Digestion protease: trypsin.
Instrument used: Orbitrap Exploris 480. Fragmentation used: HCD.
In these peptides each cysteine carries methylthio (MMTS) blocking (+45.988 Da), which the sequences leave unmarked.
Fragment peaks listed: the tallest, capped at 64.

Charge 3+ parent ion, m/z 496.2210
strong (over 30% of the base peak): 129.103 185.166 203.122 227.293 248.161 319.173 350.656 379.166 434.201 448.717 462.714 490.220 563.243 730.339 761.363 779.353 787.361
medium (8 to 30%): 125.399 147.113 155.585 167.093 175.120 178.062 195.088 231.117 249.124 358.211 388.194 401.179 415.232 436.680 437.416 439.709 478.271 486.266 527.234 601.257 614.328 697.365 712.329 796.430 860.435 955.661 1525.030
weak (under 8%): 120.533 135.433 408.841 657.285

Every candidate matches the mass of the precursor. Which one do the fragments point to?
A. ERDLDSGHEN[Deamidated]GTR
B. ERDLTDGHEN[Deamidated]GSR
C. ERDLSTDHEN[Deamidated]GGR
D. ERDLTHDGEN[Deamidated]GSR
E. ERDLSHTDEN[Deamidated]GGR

Answer: B, ERDLTDGHEN[Deamidated]GSR.

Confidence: confident
Matched peaks:
167.093 internal GH-CO
175.120 y1
195.088 internal GH
249.124 b4-NH3++
319.173 y3
350.656 y6++
379.166 y7++
401.179 b3
434.201 y4
436.680 y8++
462.714 b8++
486.266 internal RDLT
490.220 precursor-H2O+++
527.234 b9++
563.243 y5
601.257 y11++
712.329 b6-H2O
730.339 b6
787.361 b7